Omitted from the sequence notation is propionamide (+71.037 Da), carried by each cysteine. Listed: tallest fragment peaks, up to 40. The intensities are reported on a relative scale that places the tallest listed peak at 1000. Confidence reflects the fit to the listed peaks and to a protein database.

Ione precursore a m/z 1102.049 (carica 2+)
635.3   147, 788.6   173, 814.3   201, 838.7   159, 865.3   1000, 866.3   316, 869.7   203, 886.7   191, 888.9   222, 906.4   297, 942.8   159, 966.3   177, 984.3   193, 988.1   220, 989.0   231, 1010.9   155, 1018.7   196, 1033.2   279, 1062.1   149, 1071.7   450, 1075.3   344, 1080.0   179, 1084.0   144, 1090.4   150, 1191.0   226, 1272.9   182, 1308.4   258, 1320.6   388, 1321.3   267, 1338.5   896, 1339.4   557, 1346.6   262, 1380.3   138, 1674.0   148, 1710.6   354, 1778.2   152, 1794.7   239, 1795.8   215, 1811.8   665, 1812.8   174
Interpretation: EVGKPALEAM[Oxidation]AGPAPSSTTPYI (confidence 0.90)
Modifications: oxidation on M10
Theoretical neutral mass: 2202.0878 Da
Cleavages seen: 7 of 21
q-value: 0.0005
Protein match: Propanediol utilization microcompartment protein PduB (CPZ25_010725, A0A4P9C8C6)
Taxon: Eubacterium maltosivorans
Observed mass: 2202.083 Da
Residues whose order the peaks leave open: E1-V2, G3-A9, M10-A11, P13-A14, P15-T18, P20-I22
Marked peaks: 865.3 y8, 1033.2 y10, 1090.4 y11, 1308.4 y13, 988.1 y20^2, 1338.5 b14, 1710.6 b18, 1811.8 b19, 906.4 b19^2, 1320.6 b14-18, 1794.7 b19-17, 866.3 y8 iso1, 1339.4 b14 iso1, 1795.8 b19-17 iso1, 1812.8 b19 iso1

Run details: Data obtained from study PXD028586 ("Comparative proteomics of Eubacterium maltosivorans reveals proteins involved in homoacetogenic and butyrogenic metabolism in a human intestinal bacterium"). Organism(s): Eubacterium maltosivorans. Conditions of this sample: material: cells; time: late exponential phase. The digest was prepared with trypsin. The fragmentation method was CID, and the measurements were made on LTQ Orbitrap. Fragment m/z values are accurate only to about 0.5.